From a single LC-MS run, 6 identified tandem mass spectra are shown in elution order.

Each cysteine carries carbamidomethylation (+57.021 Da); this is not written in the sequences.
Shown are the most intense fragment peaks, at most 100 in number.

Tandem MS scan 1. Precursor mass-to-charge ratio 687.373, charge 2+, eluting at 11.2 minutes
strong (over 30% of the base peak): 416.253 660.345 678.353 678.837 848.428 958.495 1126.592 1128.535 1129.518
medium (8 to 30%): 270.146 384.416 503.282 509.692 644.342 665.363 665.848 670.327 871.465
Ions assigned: 416.25 (y4) | 503.28 (y5 +S) | 644.34 (b6) | 871.47 (b8 +NL) | 958.50 (b9 +S) | 1126.59 (b11 +PA) | 270.15 (int. PAT)
Shortlist:
#1 TIRGESNLSPATK (90%)
PTMs: none
Molecular formula: C57H100N18O21
Matched intensity: 42%
Backbone bonds with an ion: 4 of 12
Source protein: Valine--tRNA ligase (valS, Q1D3Z2)
Species: Myxococcus xanthus
Measured neutral mass: 1372.731 Da

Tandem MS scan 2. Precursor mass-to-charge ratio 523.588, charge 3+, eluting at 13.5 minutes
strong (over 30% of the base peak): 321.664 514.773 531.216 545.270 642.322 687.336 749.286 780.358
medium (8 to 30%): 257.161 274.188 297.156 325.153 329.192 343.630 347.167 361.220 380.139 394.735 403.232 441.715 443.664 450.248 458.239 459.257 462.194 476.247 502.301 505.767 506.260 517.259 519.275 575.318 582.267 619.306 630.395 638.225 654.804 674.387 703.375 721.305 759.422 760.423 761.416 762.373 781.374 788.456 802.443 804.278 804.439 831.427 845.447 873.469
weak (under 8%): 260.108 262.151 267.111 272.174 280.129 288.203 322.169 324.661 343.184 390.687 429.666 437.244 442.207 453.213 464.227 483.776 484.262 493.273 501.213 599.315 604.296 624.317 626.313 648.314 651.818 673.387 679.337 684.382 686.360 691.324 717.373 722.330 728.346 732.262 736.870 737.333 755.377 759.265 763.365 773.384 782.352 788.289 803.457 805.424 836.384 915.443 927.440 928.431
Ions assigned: 272.17 (y2 +PR) | 329.19 (y3 +G) | 458.24 (y4 +E) | 545.27 (y5 +S) | 642.32 (y6 +P) | 321.66 (y6^2) | 780.36 (b8) | 390.69 (b8^2) | 927.44 (b9 +F) | 464.23 (b9^2) | 624.32 (y6-H2O) | 648.31 (b7-H2O) | 324.66 (b7-H2O^2)
Shortlist:
#1 TPHTGATNFPSEGPR (90%)
PTMs: none
Molecular formula: C67H101N21O23
Matched intensity: 20%
Backbone bonds with an ion: 6 of 14
Source protein: Carboxypeptidase Q (MXAN_0100, Q1DG40)
Species: Myxococcus xanthus
Measured neutral mass: 1567.742 Da
Apparently also in the isolation window: ENVQVDVSR (2+), giving 262.15 (y2) | 361.22 (y3) | 476.25 (y4) | 575.32 (y5) | 703.38 (y6) | 802.44 (y7)

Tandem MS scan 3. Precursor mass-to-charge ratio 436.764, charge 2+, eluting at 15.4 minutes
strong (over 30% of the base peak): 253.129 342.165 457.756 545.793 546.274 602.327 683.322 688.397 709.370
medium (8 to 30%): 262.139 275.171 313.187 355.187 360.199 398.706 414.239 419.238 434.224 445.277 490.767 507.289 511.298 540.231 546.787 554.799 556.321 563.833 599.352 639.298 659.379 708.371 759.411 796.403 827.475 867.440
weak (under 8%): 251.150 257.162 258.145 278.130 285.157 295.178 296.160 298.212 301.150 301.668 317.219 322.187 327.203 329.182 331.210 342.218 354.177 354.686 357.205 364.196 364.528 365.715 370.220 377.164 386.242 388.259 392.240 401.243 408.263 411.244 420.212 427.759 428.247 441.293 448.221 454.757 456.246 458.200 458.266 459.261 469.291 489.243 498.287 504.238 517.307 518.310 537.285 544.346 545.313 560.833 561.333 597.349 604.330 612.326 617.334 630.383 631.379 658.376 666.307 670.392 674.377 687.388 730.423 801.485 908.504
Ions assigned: 275.17 (y2 +QK) | 388.26 (y3 +I) | 445.28 (y4 +G) | 544.35 (y5 +V) | 631.38 (y6 +S) | 688.40 (y7 +G) | 801.49 (y8 +L) | 401.24 (y8^2) | 329.18 (b4) | 428.25 (b5 +V) | 257.16 (y2-H2O) | 258.15 (y2-NH3) | 670.39 (y7-H2O) | 392.24 (y8-H2O^2) | 427.76 (p-H2O^2)
Shortlist:
#1 ALGSVGIQK (90%)
PTMs: none
Molecular formula: C38H69N11O12
Matched intensity: 14%
Backbone bonds with an ion: 7 of 8
Source protein: 3-hydroxy-3-methylglutaryl coenzyme A reductase (MXAN_5020, Q1D2E8)
Species: Myxococcus xanthus
Measured neutral mass: 871.513 Da
Apparently also in the isolation window: TVQLALHGEQGR (3+), giving 360.20 (y3) | 489.24 (y4) | 683.32 (y6) | 796.40 (y7) | 867.44 (y8)

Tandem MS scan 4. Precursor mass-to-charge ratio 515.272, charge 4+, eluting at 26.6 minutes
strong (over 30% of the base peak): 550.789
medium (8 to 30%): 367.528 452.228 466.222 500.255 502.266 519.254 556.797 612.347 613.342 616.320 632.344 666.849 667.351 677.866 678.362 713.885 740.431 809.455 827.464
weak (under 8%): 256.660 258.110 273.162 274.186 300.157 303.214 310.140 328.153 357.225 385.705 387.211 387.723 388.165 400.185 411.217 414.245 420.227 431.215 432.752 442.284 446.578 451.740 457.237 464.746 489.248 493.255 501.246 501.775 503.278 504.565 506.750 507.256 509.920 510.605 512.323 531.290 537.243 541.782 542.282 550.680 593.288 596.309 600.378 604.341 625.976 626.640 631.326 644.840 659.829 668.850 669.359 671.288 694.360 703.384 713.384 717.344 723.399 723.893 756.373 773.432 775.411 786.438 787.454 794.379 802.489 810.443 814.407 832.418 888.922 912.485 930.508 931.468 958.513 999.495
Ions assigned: 273.16 (y4^2) | 773.43 (y6 +LD) | 387.21 (y6^2) | 451.74 (y7^2 +E) | 502.27 (y8^2 +T) | 550.79 (y9^2 +P) | 367.53 (y9^3) | 616.32 (y10^2 +M) | 659.83 (y11^2 +S) | 717.34 (y12^2 +D) | 512.32 (b4) | 256.66 (b4^2) | 740.43 (b6 +ID) | 827.46 (b7 +S) | 958.51 (b8 +M) | 493.26 (y8-H2O^2) | 541.78 (y9-H2O^2) | 542.28 (y9-NH3^2) | 723.40 (b6-NH3) | 809.46 (b7-H2O) | 810.44 (b7-NH3) | 930.51 (a8) | 310.14 (int. PTE-H2O) | 328.15 (int. PTE) | 671.29 (int. PTELDD)
Shortlist:
#1 LRIEIDSMPTELDDVRR (99%)
PTMs: none
Molecular formula: C86H148N26O30S
Matched intensity: 42%
Backbone bonds with an ion: 9 of 16
Source protein: Chaperone protein ClpB (clpB, A0A7Y4IJ11)
Species: Myxococcus xanthus
Measured neutral mass: 2057.059 Da
Apparently also in the isolation window: KFDAGIAEIISHYPPDRK (4+), giving 303.21 (y2) | 612.35 (y5) | 632.34 (b6) | 703.38 (b7) | 775.41 (y6) | 832.42 (b8)

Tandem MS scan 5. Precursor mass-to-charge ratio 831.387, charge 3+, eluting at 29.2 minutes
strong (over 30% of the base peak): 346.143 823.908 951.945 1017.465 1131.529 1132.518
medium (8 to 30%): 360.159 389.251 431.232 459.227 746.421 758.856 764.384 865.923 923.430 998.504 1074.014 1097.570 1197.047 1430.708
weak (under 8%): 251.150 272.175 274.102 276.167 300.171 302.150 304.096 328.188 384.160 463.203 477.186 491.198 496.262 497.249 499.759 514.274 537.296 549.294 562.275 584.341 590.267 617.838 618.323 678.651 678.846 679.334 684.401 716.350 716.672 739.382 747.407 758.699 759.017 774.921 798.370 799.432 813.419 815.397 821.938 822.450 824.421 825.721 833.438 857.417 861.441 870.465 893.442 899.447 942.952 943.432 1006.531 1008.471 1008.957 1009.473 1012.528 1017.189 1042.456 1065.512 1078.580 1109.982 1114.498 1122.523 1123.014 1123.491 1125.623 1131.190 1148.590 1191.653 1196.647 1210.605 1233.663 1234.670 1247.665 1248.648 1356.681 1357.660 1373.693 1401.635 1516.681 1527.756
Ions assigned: 276.17 (y2 +TR) | 389.25 (y3 +L) | 618.32 (y5 +ND) | 746.42 (y6 +K) | 861.44 (y7 +D) | 431.23 (y7^2) | 998.50 (y8 +H) | 499.76 (y8^2) | 1097.57 (y9 +V) | 549.29 (y9^2) | 1196.65 (y10 +V) | 1356.68 (y11 +C) | 678.85 (y11^2) | 1516.68 (y12 +C) | 758.86 (y12^2) | 815.40 (y13^2 +L) | 865.92 (y14^2 +T) | 923.43 (y15^2 +D) | 951.95 (y16^2 +G) | 1017.47 (y17^2 +M) | 1074.01 (y18^2 +L) | 1131.53 (y19^2 +D) | 1197.05 (y20^2 +M) | 798.37 (y20^3) | 346.14 (b3 +VMD) | 459.23 (b4 +L) | 590.27 (b5 +M) | 857.42 (y14-NH3^2) | 942.95 (y16-H2O^2) | 943.43 (y16-NH3^2) | 1008.47 (y17-H2O^2) | 1008.96 (y17-NH3^2) | 1065.51 (y18-NH3^2) | 1122.52 (y19-H2O^2) | 1123.01 (y19-NH3^2) | 562.28 (a5) | 825.72 (p-NH3^3) | 274.10 (int. GDT) | 304.10 (int. MGD) | 360.16 (int. MDL) | 491.20 (int. MDLM)
Shortlist:
#1 VMDLMGDTLCCVVHDKNDLTR (99%)
PTMs: only the fixed ones
Molecular formula: C101H170N30O35S4
Matched intensity: 69%
Backbone bonds with an ion: 18 of 20
Source protein: Calcineurin-like phosphoesterase domain-containing protein (MXAN_4186, Q1D4R2)
Species: Myxococcus xanthus
Measured neutral mass: 2491.139 Da
Apparently also in the isolation window: IGGDKLDEAIIQYVK (2+), giving 584.34 (b6) | 899.45 (b9) | 1012.53 (b10) | 1078.58 (y9) | 1125.62 (b11)

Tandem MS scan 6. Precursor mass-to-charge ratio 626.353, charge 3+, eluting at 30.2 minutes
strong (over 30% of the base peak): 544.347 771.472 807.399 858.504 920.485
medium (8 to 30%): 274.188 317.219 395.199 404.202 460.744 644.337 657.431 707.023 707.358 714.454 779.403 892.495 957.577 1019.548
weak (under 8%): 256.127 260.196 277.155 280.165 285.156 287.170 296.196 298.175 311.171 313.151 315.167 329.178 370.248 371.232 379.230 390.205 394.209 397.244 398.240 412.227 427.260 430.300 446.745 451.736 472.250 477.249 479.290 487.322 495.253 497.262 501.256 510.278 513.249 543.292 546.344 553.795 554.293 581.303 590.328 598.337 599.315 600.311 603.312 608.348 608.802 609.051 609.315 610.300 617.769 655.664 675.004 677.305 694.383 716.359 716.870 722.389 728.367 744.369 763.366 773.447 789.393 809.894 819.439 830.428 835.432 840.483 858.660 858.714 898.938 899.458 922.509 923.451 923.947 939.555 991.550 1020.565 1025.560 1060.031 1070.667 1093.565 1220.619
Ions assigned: 260.20 (y2 +LK) | 317.22 (y3 +G) | 430.30 (y4 +L) | 487.32 (y5 +G) | 544.35 (y6 +G) | 657.43 (y7 +L) | 714.45 (y8 +G) | 771.47 (y9 +G) | 858.50 (y10 +S) | 957.58 (y11 +V) | 479.29 (y11^2) | 1070.67 (y12 +L) | 472.25 (b4) | 543.29 (b5 +A) | 644.34 (b6 +T) | 807.40 (b7 +Y) | 404.20 (b7^2) | 920.49 (b8 +L) | 460.74 (b8^2) | 1019.55 (b9 +V) | 510.28 (b9^2) | 553.80 (b10^2 +S) | 1220.62 (b12 +GG) | 840.48 (y10-H2O) | 939.56 (y11-H2O) | 608.35 (y13-H2O^2) | 789.39 (b7-H2O) | 395.20 (b7-H2O^2) | 451.74 (b8-H2O^2) | 779.40 (a7) | 892.50 (a8) | 277.16 (int. YL) | 285.16 (int. GGLG) | 315.17 (int. SGGL) | 554.29 (b10^2 13C)
Shortlist:
#1 LRSDATYLVSGGLGGLGLK (99%)
PTMs: none
Molecular formula: C83H141N23O26
Matched intensity: 69%
Backbone bonds with an ion: 14 of 18
Source protein: Polyketide synthase type I (MXAN_4529, Q1D3S6)
Species: Myxococcus xanthus
Measured neutral mass: 1876.037 Da

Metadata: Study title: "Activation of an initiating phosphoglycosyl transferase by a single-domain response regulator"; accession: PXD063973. The origin of the sample is Myxococcus xanthus DK 1622. Sample conditions: strain: DK1622 background; material: cells. Cleaved with trypsin. Instrument: Orbitrap Exploris 480; fragmentation: HCD.